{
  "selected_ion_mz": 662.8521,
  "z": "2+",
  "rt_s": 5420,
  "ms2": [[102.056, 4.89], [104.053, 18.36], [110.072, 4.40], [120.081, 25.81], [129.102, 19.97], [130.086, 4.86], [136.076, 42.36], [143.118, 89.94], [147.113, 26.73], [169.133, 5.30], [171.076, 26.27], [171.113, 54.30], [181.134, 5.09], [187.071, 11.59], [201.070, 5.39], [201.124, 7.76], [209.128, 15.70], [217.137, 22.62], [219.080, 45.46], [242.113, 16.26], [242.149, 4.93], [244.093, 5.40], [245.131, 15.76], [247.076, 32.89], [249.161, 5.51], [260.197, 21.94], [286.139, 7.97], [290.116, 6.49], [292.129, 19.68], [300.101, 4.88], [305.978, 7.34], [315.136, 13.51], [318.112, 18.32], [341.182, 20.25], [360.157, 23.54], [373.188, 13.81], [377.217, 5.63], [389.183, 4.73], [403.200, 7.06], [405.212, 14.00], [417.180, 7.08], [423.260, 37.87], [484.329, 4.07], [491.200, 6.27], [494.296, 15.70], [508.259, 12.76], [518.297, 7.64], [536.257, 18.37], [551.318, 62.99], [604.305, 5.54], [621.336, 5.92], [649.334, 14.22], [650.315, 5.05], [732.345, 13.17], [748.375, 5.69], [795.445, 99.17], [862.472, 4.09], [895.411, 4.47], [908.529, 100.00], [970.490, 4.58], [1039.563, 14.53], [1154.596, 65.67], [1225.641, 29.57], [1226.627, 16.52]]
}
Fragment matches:
* 104.053 = immonium M
* 129.102 = y1-H2O
* 130.086 = y1-NH3
* 136.076 = immonium Y
* 143.118 = a2
* 147.113 = y1
* 171.113 = b2
* 187.071 = int AN(deam)
* 217.137 = int MI-CO
* 219.080 = int N(deam)M-CO
* 242.149 = int LGA
* 245.131 = int MI
* 247.076 = int N(deam)M
* 260.197 = y2
* 286.139 = b3
* 292.129 = int GAY
* 318.112 = int AN(deam)M
* 360.157 = int N(deam)MI
* 373.188 = int MLGA
* 389.183 = a4
* 405.212 = int LGAY
* 417.180 = b4
* 423.260 = y3
* 491.200 = int N(deam)MIM
* 494.296 = y4
* 551.318 = y5
* 795.445 = y7
* 908.529 = y8
* 1039.563 = y9
* 1154.596 = y10
* 1225.641 = y11
Putative peptide: VAN(deam)MIMLGAYLK
How sure: confident
Next best: none
Modified residues: deamidation on N3
Calculated monoisotopic mass: 1323.6931 Da
Mass error: -2.6 ppm
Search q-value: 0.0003
From protein: Ferredoxin/flavodoxin oxidoreductase,gamma subunit (CD630_01180, Q18CK6)
Species: Clostridioides difficile
Residues whose order the peaks leave open: M6-L7

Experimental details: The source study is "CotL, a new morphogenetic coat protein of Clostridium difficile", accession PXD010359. Material from Clostridioides difficile 630 was analysed. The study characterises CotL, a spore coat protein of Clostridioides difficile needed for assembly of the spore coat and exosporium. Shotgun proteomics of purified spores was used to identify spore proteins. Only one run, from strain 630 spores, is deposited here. Sample conditions: strain: 630; material: spores; extract: total spore proteins, urea 8 M. Digested with trypsin. Setup: Q Exactive HF, HCD.